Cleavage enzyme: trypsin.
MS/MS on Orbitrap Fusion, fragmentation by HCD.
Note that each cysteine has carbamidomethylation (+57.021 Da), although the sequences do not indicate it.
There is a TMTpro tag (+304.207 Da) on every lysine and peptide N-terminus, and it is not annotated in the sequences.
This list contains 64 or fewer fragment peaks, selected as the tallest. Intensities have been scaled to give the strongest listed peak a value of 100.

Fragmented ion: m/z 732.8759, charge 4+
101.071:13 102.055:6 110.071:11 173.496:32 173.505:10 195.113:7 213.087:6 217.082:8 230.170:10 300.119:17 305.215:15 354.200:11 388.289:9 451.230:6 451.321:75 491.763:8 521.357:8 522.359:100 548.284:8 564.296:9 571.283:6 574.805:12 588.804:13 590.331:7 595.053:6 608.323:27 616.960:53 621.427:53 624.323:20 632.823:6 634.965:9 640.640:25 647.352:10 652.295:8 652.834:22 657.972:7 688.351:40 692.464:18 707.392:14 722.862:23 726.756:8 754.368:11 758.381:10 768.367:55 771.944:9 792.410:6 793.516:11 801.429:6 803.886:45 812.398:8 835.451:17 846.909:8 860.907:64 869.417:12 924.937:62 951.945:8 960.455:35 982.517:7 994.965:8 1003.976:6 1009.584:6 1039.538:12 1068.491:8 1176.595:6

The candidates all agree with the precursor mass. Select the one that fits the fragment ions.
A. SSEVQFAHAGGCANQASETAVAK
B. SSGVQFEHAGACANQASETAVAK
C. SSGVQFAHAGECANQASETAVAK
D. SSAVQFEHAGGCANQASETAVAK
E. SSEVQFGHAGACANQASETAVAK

The answer is SSEVQFGHAGACANQASETAVAK, option E.

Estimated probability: 99%
Ions assigned:
Q immonium: 101.071
E immonium: 102.055
H immonium: 110.071
SE internal: 217.082
cleaved tag: 305.215
y1: 451.321
y2: 522.359
b8^2: 588.804
b3: 608.323
y3: 621.427
b9^2: 624.323
b10^2: 652.834
b11^2: 688.351
y4: 692.464
b4: 707.392
b12^2: 768.367
y5: 793.516
b13^2: 803.886
b5: 835.451
b14^2: 860.907
b15^2: 924.937
b16-17^2: 951.945
b16^2: 960.455
b6: 982.517
b17-18^2: 994.965
b17^2: 1003.976
y7: 1009.584
b7: 1039.538
b18^2: 1068.491
b8: 1176.595